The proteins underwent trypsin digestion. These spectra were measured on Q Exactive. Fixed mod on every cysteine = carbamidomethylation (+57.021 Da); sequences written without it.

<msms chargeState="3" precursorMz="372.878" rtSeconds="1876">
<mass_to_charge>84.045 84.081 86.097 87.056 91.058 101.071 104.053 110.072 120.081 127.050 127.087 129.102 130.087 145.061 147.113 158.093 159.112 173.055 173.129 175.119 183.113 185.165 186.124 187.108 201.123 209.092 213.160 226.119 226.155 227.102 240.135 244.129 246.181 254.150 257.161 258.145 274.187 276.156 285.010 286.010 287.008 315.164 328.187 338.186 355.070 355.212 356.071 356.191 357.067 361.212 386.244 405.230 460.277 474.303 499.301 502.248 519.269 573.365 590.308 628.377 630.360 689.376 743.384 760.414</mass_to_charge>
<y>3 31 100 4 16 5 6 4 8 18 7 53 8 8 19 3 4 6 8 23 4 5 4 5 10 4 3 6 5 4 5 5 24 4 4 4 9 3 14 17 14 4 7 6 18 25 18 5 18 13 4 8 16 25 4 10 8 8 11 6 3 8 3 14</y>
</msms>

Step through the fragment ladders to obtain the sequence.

Precursor record: m/z 372.878 | charge 3+ | neutral mass 1115.612 Da.

The y ions, taken from the C-terminus, build up from water plus a proton (19.018):
y1 175.119: +156.101 = R
y2 274.187: +99.068 = V
y3 405.230: +131.043 = M
y4 519.269: +114.039 = N
y5 590.308: +71.039 = A
y6 689.376: +99.068 = V
y7 760.414: +71.038 = A
The last y ion falls 356.21 short of MH+, which corresponds to an unresolved gap

The steps fix [356.21 Da]AVANMVR, where a mass stands for residues that they leave open.

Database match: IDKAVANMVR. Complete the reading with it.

IDK weighs 356.206, for the gap of 356.21.
The peptide's calculated mass is 1115.612 Da.

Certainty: 0.99
Labelled peaks: 84.08: imm(K-17), 86.10: imm(L/I), 87.06: imm(N), 104.05: imm(M), 158.09: y1-17, 175.12: y1, 201.12: a2, 257.16: y2-17, 274.19: y2, 315.16: DKA internal, 356.19: AVAN internal, 405.23: y3, 502.25: y4-17, 519.27: y4, 590.31: y5, 689.38: y6, 743.38: y7-17, 760.41: y7